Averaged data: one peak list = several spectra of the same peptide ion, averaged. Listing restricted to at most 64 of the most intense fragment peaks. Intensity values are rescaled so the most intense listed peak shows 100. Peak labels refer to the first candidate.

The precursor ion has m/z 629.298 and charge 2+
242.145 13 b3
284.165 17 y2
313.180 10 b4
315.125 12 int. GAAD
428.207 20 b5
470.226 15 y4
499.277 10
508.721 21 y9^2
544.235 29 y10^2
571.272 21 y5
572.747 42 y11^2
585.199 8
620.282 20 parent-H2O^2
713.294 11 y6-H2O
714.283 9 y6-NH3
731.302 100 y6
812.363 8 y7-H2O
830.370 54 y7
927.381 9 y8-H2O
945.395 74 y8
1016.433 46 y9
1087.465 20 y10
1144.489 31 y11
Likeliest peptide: LGAADVC(+57.02)TADHK, probability 0.99
Formula: C51H84N16O19S | Calculated mass: 1256.5819 Da | Residues the ladder does not order: A9-D10, H11-K12

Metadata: Sample species: Zea mays. Precursor fragmentation: CID.